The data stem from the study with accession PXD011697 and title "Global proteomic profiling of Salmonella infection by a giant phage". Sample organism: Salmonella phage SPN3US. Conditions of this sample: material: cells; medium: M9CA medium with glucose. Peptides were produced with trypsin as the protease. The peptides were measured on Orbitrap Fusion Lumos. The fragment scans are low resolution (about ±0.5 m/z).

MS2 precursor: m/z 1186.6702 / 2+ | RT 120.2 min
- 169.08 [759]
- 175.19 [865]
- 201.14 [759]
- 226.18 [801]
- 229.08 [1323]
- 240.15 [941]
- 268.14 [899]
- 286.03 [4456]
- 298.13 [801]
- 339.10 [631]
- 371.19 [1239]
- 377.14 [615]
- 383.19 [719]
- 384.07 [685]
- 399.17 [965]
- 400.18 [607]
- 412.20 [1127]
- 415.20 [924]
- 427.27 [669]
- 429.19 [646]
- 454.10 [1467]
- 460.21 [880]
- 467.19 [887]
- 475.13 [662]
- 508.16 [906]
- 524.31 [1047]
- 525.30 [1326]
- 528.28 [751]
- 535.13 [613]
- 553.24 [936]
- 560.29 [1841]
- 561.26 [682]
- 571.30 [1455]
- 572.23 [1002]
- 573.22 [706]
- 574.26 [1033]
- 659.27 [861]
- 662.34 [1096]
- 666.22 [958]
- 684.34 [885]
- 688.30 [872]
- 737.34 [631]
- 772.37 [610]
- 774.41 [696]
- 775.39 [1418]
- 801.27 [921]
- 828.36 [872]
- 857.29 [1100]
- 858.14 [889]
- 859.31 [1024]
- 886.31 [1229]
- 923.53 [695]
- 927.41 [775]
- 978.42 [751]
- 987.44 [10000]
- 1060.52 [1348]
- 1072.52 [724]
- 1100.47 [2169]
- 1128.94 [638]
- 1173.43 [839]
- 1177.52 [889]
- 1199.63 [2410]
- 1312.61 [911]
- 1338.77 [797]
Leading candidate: DIGLPGIADAHIVLTNLVSQIGR
Certainty: high, 99%
Molecular formula: C105H178N30O32; Calculated mass: 2371.3223 Da; Precursor mass error: +1.5 ppm; Measured neutral mass: 2371.326 Da; Residues whose order the peaks leave open: D1-I2, P5-G6, D9-A10, S19-G22
Fragment assignments:
y9 987.44
b3 286.03
y11 1199.63
y10 1100.47
y5 560.29
b11 1060.52
a6 525.30
b2 229.08
a4 371.19
y8 886.31
b4 399.17
b7 666.22
b6 553.24
y12 1312.61
b3-18 268.14
p-18^2 1177.52
y1 175.19
y6 659.27
b12 1173.43
a2 201.14
y21^2 1072.52
b10 923.53
y5 isotope 561.26
b8 737.34
b6-18 535.13
y7 772.37